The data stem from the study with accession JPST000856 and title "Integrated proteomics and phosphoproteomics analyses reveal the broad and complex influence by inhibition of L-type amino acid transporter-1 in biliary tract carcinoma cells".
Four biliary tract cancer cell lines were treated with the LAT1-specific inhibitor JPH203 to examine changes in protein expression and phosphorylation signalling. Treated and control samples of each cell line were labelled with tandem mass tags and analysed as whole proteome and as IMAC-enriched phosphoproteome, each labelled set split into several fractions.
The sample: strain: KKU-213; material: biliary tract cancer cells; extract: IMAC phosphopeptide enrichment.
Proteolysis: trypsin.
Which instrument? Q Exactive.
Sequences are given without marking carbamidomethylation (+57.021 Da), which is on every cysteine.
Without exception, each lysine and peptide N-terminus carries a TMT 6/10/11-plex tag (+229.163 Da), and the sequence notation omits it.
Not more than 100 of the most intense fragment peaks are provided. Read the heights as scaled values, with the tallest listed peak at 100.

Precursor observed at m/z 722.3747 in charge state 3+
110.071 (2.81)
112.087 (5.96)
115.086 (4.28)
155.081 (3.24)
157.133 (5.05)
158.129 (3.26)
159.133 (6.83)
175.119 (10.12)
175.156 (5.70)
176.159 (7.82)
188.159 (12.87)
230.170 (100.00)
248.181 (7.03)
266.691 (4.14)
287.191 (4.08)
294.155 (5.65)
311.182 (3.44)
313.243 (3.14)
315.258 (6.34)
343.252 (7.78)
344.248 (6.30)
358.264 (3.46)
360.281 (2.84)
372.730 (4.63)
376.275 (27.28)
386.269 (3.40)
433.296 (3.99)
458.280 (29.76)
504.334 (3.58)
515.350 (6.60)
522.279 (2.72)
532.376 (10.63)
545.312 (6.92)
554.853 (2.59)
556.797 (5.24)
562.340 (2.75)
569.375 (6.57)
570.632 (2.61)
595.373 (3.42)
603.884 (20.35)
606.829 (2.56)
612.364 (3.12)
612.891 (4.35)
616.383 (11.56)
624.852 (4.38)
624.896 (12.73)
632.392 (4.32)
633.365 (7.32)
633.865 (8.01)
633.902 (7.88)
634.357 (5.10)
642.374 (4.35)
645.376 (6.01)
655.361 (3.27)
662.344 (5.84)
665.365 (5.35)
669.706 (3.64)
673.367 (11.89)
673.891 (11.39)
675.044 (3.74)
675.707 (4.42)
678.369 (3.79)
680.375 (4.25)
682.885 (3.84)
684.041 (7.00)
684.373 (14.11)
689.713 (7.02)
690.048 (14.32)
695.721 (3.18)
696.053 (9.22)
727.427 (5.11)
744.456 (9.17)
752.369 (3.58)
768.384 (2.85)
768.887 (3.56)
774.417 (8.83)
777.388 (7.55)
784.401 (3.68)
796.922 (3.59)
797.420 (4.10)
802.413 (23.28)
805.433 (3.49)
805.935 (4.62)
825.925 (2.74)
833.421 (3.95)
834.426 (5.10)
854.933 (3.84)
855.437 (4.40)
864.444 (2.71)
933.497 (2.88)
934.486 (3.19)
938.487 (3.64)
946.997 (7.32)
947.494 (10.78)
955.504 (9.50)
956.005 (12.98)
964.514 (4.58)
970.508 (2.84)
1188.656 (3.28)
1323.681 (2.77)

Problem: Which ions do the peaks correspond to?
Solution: 376.275 -> y1, 532.376 -> y2, 266.691 -> y2++, 744.456 -> y4, 372.730 -> y4++, 343.252 -> b1, 458.280 -> b2, 545.312 -> b3, 673.367 -> b4, 802.413 -> b5, 556.797 -> b8++, 358.264 -> y1-H2O, 515.350 -> y2-NH3, 727.427 -> y4-NH3, 633.365 -> y9-H3PO4++, 805.433 -> y12-H3PO4++, 655.361 -> b4-H2O, 784.401 -> b5-H2O, 1323.681 -> b10-H3PO4, 662.344 -> b10-H3PO4++, 768.384 -> b12-H3PO4++, 315.258 -> a1, 645.376 -> a4, 774.417 -> a5, 689.713 -> precursor-H3PO4+++, 311.182 -> internal PGR, 112.087 -> Imm-R-NH3, 230.170 -> tag ion, 633.865 -> y9-H3PO4++ isotope, 690.048 -> precursor-H3PO4+++ isotope, 768.887 -> b12-H3PO4++ isotope, 805.935 -> y12-H3PO4++ isotope

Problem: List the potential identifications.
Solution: LDSQEPGRQT[Phospho]PDRK
Match probability: 0.99

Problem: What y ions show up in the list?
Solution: y1, y2 and y4.